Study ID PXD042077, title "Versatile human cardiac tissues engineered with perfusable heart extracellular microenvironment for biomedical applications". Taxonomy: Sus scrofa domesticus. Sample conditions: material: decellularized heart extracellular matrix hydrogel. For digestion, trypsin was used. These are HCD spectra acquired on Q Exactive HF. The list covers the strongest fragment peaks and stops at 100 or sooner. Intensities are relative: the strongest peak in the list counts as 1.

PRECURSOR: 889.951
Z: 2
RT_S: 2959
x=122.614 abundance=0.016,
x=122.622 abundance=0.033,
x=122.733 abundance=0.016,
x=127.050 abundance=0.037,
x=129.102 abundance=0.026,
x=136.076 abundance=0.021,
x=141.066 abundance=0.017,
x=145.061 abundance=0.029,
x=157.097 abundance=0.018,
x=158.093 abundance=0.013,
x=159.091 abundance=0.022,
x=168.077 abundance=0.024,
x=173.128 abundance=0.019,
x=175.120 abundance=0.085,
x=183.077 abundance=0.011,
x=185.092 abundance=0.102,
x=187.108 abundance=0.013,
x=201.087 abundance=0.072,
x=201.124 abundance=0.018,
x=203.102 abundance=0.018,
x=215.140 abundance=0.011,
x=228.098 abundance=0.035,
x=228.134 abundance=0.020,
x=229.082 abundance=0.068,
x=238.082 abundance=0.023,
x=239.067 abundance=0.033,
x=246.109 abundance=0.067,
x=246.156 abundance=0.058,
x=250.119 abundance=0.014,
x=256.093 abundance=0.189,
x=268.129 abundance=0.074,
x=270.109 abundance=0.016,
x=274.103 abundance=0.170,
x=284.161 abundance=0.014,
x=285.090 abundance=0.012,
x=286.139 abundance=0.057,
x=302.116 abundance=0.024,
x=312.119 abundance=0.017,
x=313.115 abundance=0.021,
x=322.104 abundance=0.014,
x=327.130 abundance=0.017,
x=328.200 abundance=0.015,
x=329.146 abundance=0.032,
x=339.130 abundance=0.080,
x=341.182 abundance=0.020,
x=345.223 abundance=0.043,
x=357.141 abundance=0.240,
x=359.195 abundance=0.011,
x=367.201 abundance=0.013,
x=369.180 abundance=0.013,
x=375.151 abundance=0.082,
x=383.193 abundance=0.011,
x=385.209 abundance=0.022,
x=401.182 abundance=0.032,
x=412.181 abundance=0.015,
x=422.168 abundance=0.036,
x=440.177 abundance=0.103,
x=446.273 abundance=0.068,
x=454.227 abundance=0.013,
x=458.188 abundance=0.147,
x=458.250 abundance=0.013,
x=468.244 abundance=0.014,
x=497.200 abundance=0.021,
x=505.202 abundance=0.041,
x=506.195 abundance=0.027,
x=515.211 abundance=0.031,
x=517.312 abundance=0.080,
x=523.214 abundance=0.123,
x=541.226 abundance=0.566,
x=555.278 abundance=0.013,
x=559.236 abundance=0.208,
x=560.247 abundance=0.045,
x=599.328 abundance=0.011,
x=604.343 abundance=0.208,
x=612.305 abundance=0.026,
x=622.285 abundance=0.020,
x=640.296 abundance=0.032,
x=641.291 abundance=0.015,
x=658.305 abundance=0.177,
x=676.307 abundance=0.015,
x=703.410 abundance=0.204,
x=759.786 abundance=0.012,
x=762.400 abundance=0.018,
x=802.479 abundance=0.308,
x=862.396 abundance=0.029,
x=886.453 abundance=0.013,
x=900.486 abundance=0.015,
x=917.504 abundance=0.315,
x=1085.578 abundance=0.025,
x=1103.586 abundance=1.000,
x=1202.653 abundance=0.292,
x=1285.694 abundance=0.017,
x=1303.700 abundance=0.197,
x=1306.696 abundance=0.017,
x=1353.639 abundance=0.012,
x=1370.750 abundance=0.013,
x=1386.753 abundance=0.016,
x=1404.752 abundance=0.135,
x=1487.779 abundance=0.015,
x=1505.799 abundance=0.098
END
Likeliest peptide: [Carbamidomethyl]-DTTTTVWDVVSATVAR (more likely than not)
Precursor neutral mass: 1777.887 Da
Ions assigned: 145.061 = a1, 158.093 = y1-NH3, 159.091 = W immonium, 173.128 = internal TV-CO, 175.120 = y1, 185.092 = internal TT-H2O, 187.108 = internal VS, 201.124 = internal TV, 203.102 = internal TT, 246.109 = a2, 246.156 = y2, 256.093 = b2-H2O, 274.103 = b2, 302.116 = internal WD, 328.200 = y3-NH3, 345.223 = y3, 357.141 = b3-H2O, 359.195 = internal VSAT, 375.151 = b3, 401.182 = internal VWD, 446.273 = y4, 458.188 = b4-H2O, 517.312 = y5, 559.236 = b5-H2O, 604.343 = y6, 658.305 = b6-H2O, 703.410 = y7, 802.479 = y8, 862.396 = b7, 900.486 = y9-NH3, 917.504 = y9, 1085.578 = y10-H2O, 1103.586 = y10, 1202.653 = y11, 1285.694 = y12-H2O, 1303.700 = y12, 1404.752 = y13, 1487.779 = y14-H2O, 1505.799 = y14